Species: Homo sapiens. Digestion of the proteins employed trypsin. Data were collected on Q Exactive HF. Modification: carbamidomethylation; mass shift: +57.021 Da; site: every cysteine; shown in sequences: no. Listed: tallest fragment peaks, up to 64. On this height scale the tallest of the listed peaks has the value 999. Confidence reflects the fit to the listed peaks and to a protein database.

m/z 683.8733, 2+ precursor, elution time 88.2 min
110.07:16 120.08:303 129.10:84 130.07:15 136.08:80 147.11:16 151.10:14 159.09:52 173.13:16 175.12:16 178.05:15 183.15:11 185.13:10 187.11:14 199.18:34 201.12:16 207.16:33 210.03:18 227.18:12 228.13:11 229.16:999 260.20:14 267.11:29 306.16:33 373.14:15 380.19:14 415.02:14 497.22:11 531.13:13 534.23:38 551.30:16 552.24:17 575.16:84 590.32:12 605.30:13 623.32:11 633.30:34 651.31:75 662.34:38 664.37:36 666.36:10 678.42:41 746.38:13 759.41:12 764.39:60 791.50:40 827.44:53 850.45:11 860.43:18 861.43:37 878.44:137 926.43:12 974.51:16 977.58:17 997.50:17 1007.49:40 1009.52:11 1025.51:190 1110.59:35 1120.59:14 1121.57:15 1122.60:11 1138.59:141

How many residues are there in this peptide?
The peptide is 12 residues long.

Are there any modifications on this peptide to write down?
Yes, it carries deamidation on Q1.

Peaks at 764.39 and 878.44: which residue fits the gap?
Between the peaks lies a gap of 114.05, matching asparagine (N), for which the residue mass is 114.04.

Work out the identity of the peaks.
229.16 y2 +PL, 267.11 b2 +Q[Deamidated]H, 380.19 b3 +L, 552.24 b5 +GD, 651.31 b6 +V, 764.39 b7 +L, 878.44 b8 +N, 1025.51 b9 +F, 1138.59 b10 +L, 534.23 b5-H2O, 633.30 b6-H2O, 746.38 b7-H2O, 860.43 b8-H2O, 1007.49 b9-H2O, 1120.59 b10-H2O, 1121.57 b10-NH3, 623.32 a6, 850.45 a8, 1110.59 a10, 228.13 int. LN, 110.07 imm(H), 120.08 imm(F)

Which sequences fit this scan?
Q[Deamidated]HLGDVLNFLPL [confident, 99%]

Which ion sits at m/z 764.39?
The ion observed at m/z 764.39 is b7. It represents the first 7 residues (QHLGDVL), charge 1+.

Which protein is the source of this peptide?
Complement C2 (C2, P06681), residues 741 to 752.

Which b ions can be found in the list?
b2, b3, b5, b6, b7, b8, b9 and b10.

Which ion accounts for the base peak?
The m/z 229.16 peak is y2, meaning the last 2 residues (PL), charge 1+.